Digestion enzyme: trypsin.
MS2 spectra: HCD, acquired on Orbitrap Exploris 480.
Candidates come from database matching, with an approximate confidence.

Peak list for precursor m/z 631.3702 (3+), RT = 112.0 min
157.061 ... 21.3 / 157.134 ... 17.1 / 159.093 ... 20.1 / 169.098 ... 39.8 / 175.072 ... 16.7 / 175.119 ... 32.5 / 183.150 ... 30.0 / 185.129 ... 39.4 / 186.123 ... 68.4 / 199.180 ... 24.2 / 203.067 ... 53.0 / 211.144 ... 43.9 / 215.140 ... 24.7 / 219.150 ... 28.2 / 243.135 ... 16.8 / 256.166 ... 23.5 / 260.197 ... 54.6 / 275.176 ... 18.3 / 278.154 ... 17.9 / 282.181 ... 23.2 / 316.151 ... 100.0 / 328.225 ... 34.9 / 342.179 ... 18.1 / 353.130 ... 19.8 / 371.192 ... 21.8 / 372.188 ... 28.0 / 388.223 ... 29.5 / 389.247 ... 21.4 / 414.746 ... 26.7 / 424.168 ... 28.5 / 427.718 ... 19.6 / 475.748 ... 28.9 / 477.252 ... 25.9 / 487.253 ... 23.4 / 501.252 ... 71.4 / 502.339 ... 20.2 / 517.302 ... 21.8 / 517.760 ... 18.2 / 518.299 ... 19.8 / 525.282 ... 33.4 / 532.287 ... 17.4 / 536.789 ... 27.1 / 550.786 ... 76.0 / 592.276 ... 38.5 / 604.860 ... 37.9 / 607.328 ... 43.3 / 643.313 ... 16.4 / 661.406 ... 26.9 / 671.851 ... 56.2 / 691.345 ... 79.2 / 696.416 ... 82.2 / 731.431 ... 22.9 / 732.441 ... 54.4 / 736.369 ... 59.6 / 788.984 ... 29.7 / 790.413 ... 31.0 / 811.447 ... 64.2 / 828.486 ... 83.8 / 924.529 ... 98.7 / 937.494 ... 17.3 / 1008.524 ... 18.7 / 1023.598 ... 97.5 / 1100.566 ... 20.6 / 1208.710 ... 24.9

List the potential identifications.
SDLLAALK(cam)VLDGHLLTR
Certainty: 0.90
Lower-ranked matches: none in contention

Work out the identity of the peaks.
316.151: b(3) | 924.529: y(8) | 1023.598: y(9) | 696.416: y(6) | 186.123: y(3)-18^2 | 811.447: y(7) | 732.441: y(13)^2 | 203.067: b(2) | 604.860: y(10)^2 | 328.225: int(LLT) | 175.119: y(1) | 788.984: y(14)^2 | 661.406: y(11)^2 | 1208.710: y(10) | 256.166: int(LAA) | 389.247: y(3) | 502.339: y(4) | 175.072: a(2)

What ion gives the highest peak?
The identity of the m/z 316.151 peak is b(3): the first 3 residues (SDL), charge 1+.